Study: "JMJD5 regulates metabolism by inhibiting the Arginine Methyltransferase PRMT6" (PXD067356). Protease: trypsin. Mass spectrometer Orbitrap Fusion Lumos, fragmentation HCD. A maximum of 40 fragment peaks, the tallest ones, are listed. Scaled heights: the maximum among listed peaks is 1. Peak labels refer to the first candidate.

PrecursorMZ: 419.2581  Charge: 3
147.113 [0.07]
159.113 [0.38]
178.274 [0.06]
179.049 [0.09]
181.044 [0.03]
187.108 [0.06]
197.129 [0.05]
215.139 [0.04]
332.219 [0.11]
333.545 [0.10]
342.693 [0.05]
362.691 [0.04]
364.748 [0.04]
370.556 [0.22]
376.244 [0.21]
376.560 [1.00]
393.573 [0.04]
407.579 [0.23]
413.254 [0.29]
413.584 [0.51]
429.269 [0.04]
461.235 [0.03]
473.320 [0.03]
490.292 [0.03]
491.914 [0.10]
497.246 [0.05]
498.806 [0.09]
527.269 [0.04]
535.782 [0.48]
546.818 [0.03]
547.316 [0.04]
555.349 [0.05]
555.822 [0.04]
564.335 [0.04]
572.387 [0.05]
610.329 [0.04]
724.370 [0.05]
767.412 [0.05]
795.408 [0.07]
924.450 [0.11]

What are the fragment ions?
mz,ion
147.113,y1
187.108,y2-NH3
215.139,a2
342.693,b5(2+)
364.748,y6(2+)
376.244,y9(3+)
413.254,precursor-H2O(3+)
413.584,precursor-NH3(3+)
429.269,y7(2+)
473.320,y4
498.806,y8-NH3(2+)
546.818,b9-NH3(2+)
547.316,b9-NH3(2+)+i
555.349,y9-NH3(2+)
572.387,y5

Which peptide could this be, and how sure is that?
ELRERVLRGK
Reliability: 99%
Runners-up: nothing close